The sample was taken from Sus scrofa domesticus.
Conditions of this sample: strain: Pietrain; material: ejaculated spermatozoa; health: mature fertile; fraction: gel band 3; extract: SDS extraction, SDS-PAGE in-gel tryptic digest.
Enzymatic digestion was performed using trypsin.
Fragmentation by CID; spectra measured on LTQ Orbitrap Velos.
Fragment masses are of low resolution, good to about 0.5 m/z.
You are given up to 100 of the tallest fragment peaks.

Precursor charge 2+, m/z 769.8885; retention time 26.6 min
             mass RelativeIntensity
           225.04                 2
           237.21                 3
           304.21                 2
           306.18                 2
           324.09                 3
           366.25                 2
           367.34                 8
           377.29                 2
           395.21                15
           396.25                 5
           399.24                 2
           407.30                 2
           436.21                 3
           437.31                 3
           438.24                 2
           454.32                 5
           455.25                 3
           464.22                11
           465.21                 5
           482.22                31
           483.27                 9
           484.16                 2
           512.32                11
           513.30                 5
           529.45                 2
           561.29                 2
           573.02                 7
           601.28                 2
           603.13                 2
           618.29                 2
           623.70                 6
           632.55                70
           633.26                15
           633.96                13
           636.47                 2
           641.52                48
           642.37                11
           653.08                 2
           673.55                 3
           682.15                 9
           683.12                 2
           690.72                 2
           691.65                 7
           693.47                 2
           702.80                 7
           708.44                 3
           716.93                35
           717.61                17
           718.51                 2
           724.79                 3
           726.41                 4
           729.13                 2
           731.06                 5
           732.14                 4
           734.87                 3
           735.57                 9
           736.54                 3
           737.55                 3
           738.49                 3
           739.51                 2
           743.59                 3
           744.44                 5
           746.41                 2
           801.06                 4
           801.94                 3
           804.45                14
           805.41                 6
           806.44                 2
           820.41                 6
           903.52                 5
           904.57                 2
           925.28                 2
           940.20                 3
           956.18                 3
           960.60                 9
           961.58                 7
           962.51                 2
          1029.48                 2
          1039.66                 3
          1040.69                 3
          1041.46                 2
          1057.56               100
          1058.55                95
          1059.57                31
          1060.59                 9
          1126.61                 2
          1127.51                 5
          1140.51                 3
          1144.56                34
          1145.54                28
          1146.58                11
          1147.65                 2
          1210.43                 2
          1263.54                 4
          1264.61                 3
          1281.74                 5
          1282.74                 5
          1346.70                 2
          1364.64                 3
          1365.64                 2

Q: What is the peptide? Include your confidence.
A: SAVHSPGVYELSHR [0.99]

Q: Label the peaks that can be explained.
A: {"b(4)-H2O": 377.29, "b(4)": 395.21, "b(4) 13C": 396.25, "y(3)": 399.24, "a(5)": 454.32, "b(5)-H2O": 464.22, "b(5)": 482.22, "b(5) 13C": 483.27, "y(4)": 512.32, "y(4) 13C": 513.30, "b(6)-H2O": 561.29, "b(7)-H2O": 618.29, "y(11)-H2O^2": 632.55, "b(7)": 636.47, "y(11)^2 or y(5)": 641.52, "y(13)-H2O^2": 717.61, "y(13)^2": 726.41, "b(8)": 735.57, "b(8) 13C": 736.54, "y(6)": 804.45, "y(6) 13C": 805.41, "y(7)": 903.52, "y(7) 13C": 904.57, "y(8)": 960.60, "y(8) 13C": 961.58, "y(9)": 1057.56, "y(10)-H2O": 1126.61, "b(11)": 1140.51, "y(10)": 1144.56, "y(10) 13C": 1145.54, "y(11)": 1281.74, "y(11) 13C": 1282.74, "b(13)-H2O": 1346.70, "b(13)": 1364.64, "b(13) 13C": 1365.64}

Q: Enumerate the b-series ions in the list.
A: b4, b5, b7, b8, b11 and b13.